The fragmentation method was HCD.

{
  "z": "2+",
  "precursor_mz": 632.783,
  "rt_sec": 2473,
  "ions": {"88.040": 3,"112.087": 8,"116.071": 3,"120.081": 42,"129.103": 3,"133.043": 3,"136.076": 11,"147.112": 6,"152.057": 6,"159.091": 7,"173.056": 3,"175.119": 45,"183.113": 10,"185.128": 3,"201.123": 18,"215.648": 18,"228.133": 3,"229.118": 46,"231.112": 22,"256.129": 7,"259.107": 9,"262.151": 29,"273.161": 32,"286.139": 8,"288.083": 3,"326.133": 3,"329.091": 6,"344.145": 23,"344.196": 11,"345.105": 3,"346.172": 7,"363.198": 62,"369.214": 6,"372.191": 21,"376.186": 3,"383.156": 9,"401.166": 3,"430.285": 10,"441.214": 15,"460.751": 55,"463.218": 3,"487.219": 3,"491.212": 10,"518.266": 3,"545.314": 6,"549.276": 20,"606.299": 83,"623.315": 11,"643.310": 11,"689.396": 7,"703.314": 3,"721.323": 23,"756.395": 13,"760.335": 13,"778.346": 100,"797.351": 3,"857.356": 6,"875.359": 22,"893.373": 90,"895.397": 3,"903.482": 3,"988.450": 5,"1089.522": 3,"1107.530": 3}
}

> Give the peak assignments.
175.119 -> y1, 262.151 -> y2, 363.198 -> y3, 549.276 -> y4, 606.299 -> y5, 721.323 -> y6, 778.346 -> y7, 893.373 -> y8, 259.107 -> b2, 372.191 -> b3, 487.219 -> b4, 346.172 -> y3-NH3, 703.314 -> y6-H2O, 760.335 -> y7-H2O, 875.359 -> y8-H2O, 988.450 -> y9-H2O, 231.112 -> a2, 344.196 -> a3, 173.056 -> internal DG, 201.123 -> internal LD-CO, 229.118 -> internal LD, 286.139 -> internal LDG, 288.083 -> internal DGD, 345.105 -> internal DGDG, 376.186 -> internal FLD, 401.166 -> internal LDGD, 88.040 -> imm(D), 112.087 -> imm(R-NH3), 120.081 -> imm(F), 159.091 -> imm(W)

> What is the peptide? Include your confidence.
[Gln->pyro-Glu]-QFLDGDGWTSR
Match probability: 0.99

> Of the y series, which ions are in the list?
y1, y2, y3, y4, y5, y6, y7 and y8.

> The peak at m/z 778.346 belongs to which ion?
m/z 778.346 is y7: the last 7 residues (GDGWTSR), charge 1+.